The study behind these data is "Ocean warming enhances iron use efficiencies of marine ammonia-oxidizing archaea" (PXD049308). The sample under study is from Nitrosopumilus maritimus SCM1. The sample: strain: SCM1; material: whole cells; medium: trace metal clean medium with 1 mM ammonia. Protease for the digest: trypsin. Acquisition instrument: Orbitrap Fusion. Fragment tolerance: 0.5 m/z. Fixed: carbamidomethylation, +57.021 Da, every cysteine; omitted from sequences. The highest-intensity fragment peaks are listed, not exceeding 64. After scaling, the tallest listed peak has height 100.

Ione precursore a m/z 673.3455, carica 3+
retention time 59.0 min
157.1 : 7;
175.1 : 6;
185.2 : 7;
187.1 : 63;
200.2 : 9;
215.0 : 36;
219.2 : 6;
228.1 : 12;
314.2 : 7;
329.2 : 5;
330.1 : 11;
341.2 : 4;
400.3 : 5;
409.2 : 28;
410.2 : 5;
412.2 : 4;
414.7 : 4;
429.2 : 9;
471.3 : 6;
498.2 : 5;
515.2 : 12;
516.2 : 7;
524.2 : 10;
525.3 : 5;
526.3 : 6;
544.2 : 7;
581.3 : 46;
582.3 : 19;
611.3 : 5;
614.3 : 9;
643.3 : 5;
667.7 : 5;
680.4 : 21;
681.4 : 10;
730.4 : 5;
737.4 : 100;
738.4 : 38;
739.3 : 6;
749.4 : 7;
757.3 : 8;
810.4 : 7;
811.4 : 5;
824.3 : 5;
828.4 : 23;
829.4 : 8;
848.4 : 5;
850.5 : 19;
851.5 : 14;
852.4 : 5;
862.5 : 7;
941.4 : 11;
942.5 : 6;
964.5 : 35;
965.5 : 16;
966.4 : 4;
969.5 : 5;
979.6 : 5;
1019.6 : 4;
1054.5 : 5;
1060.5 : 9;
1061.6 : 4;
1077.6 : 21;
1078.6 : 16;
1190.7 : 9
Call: DVVDDVNALLNLGVGDAYR [99%]
Mods: none; Formula: C87H140N24O31; Bond coverage: 16 of 18; Measured neutral mass: 2017.015 Da; Order taken from the database: D1-V2, A17-Y18
Fragment matches:
175.1 y1
409.2 y3
524.2 y4
581.3 y5
680.4 y6
737.4 y7
850.5 y8
964.5 y9
1077.6 y10
1190.7 y11
215.0 b2
314.2 b3
429.2 b4
544.2 b5
643.3 b6
757.3 b7
828.4 b8
941.4 b9
471.3 b9²⁺
1054.5 b10
157.1 y1-H2O
1060.5 y10-NH3
526.3 b5-H2O
810.4 b8-H2O
187.1 a2
410.2 y3 13C
582.3 y5 13C
681.4 y6 13C
738.4 y7 13C
829.4 b8 13C
851.5 y8 13C
942.5 b9 13C
965.5 y9 13C
1061.6 y10-NH3 13C
1078.6 y10 13C